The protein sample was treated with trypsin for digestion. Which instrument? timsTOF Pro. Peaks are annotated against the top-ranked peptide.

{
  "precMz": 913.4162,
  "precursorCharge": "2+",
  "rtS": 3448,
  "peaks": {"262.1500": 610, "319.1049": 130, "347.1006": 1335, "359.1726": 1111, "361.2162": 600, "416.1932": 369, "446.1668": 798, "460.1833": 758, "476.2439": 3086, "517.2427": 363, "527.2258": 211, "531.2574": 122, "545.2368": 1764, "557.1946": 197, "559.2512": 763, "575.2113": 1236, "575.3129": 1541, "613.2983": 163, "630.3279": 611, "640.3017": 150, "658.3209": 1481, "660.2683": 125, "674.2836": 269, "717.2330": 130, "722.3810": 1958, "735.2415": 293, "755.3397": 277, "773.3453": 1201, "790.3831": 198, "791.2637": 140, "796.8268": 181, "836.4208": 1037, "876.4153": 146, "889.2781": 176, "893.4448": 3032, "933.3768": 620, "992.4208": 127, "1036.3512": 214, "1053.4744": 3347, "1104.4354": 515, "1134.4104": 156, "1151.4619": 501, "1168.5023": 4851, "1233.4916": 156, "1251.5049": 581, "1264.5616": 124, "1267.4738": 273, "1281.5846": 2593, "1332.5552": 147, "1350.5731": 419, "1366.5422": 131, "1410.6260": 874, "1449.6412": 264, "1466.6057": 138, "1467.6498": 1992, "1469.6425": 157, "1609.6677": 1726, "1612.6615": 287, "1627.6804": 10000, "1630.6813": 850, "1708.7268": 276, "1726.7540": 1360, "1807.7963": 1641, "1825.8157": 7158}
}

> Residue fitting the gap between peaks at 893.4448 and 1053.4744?
The two peaks differ by 160.0296; this matches cysteine (C) with carbamidomethylation, residue mass 160.0306.

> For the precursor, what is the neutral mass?
Taking the proton mass 1.00728 off the m/z and then multiplying by 2 gives 1824.818 Da.

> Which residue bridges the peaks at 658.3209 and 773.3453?
The spacing comes out at 115.0244. That corresponds to aspartate (D), residue mass 115.0269.

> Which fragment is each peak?
y14 (1627.6804), precursor (1825.8157), y10 (1168.5023), y9 (1053.4744), y4 (476.2439), y8 (893.4448), y11 (1281.5846), y13 (1467.6498), y6 (722.3810), b5 (545.2368), y14-18 (1609.6677), y5 (575.3129), b6 (658.3209), y15 (1726.7540), int C(+57.02)GE (347.1006), b7 (773.3453), b3 (359.1726), y7 (836.4208), y12 (1410.6260), int VC(+57.02)GE (446.1668), int C(+57.02)GEL (460.1833), b8 (933.3768), a6 (630.3279), y2 (262.1500), y3 (361.2162), b11 (1251.5049), b10 (1104.4354), b12 (1350.5731), b4 (416.1932), a5 (517.2427), b7-18 (755.3397), y15-18 (1708.7268), y13-18 (1449.6412), b5-18 (527.2258), b11-18 (1233.4916), b12-18 (1332.5552), y8-17 (876.4153), y11-17 (1264.5616)

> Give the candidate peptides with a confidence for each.
VVC(+57.02)GELDC(+57.02)GNFVDVSR (almost certain, 99%)

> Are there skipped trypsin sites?
Count: 0.